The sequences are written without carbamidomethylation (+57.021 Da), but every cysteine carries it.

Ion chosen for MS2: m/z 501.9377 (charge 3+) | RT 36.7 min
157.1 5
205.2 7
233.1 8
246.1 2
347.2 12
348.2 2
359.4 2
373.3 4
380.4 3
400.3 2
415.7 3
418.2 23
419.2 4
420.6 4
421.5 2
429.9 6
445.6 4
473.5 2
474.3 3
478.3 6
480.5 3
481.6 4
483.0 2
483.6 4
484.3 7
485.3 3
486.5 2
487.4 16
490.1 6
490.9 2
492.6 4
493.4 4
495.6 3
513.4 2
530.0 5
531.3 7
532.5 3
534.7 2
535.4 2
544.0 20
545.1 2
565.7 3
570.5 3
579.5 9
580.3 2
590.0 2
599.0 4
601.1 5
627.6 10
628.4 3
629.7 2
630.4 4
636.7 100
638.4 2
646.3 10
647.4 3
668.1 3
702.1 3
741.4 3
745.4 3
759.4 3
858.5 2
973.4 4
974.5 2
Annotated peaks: 157.1 y1-H2O, 205.2 a2, 233.1 b2, 246.1 y2, 347.2 y3, 373.3 b7^2, 380.4 y7^2, 418.2 y4, 429.9 b8^2, 487.4 b9^2, 531.3 y5, 532.5 y5 isotope, 544.0 b10^2, 579.5 b11^2, 627.6 y12-H2O^2, 636.7 y12^2, 646.3 y6, 647.4 y6 isotope, 745.4 b7, 759.4 y7, 858.5 b8, 973.4 b9, 974.5 b9 isotope
Ranking:
  TMADRVALDLATAR (almost certain)
Modifications: none; Elemental formula: C62H110N20O21S; Monoisotopic mass: 1502.7875 Da; Share of listed intensity explained: 67%; Bond coverage: 7 of 13; Precursor neutral mass: 1502.791 Da

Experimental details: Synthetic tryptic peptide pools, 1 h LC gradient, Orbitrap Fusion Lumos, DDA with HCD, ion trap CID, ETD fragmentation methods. Experimental condition: run type: standard; material: synthetic tryptic peptide pool. Fragmentation by CID. Fragment tolerance: 0.5 m/z. Material: synthetic peptides.